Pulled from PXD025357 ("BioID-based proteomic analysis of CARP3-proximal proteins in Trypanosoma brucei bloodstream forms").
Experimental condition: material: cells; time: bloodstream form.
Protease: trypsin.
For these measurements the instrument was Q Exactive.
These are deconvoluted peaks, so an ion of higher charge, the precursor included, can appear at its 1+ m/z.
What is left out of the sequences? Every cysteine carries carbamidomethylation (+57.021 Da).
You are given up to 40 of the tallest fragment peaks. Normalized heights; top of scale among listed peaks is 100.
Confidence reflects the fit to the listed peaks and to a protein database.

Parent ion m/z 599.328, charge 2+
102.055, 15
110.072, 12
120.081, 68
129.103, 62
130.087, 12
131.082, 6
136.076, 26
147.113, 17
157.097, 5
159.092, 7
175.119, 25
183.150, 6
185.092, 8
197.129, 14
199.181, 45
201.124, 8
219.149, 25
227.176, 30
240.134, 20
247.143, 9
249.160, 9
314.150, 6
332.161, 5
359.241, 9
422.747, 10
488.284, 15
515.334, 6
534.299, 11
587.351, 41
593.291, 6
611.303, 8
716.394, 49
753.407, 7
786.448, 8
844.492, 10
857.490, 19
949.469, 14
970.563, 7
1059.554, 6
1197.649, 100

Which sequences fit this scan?
[Gln->pyro-Glu]-QIEKEVEALR
Assignment confidence: 99%

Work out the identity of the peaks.
102.055 immonium E
175.119 y1
197.129 a2
359.241 y3
422.747 y7++
488.284 y4
587.351 y5
593.291 b5-H2O
611.303 b5
716.394 y6
844.492 y7
1197.649 prec

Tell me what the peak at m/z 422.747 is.
The signal at m/z 422.747 is annotated y7++: the last 7 residues (KEVEALR), charge 2+.

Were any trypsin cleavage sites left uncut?
Cleavage was missed after K4, for a total of 1.

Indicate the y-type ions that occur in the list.
y1, y3, y4, y5, y6 and y7.